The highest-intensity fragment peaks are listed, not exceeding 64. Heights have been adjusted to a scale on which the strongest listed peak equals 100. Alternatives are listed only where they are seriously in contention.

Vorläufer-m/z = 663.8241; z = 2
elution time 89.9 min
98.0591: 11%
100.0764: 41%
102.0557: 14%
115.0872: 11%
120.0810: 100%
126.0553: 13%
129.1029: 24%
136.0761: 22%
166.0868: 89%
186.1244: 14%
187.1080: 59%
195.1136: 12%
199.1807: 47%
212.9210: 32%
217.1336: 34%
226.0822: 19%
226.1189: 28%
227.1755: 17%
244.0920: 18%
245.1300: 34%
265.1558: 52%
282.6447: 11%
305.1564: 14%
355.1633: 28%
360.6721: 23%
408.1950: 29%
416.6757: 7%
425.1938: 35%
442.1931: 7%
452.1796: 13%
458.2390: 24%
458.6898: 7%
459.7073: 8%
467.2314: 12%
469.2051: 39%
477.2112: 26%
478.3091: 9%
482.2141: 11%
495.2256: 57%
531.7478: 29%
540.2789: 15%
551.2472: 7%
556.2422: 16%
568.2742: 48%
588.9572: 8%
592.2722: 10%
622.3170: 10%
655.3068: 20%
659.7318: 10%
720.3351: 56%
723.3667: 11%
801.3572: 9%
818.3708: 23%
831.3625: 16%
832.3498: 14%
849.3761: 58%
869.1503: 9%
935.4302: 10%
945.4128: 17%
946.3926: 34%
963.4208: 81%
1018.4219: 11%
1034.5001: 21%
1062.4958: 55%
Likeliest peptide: PFYSPQENVVF
Assignment confidence: firm, 99%
Other contenders: none
PTMs: none | Elemental formula: C64H87N13O18 | Matched intensity: 64% | Bonds covered: 9 of 10 | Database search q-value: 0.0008 | Protein: Homeobox protein Hox-C6 (HOXC6, P09630) | Organism: Homo sapiens | Measured neutral mass: 1325.634 Da | Order taken from the database: P1-F2
Interpreted peaks:
102.0557 → imm E
120.0810 → imm F
136.0761 → imm Y
166.0868 → y1
217.1336 → a2
226.0822 → internal EN-H2O
226.1189 → internal PQ
244.0920 → internal EN
245.1300 → b2
265.1558 → y2
355.1633 → internal PQE
408.1950 → b3
442.1931 → internal SPQE
467.2314 → a4
469.2051 → internal PQEN
477.2112 → b4-H2O
495.2256 → b4
568.2742 → internal PQENV
592.2722 → b5
655.3068 → p-NH3^2+
720.3351 → b6
831.3625 → b7-H2O
832.3498 → b7-NH3
849.3761 → b7
935.4302 → a8
945.4128 → b8-H2O
946.3926 → b8-NH3
963.4208 → b8
1034.5001 → a9
1062.4958 → b9

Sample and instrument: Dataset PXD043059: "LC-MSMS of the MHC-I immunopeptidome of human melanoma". Sample: Homo sapiens. No protease was used to prepare these peptides. Spectra from orbitrap.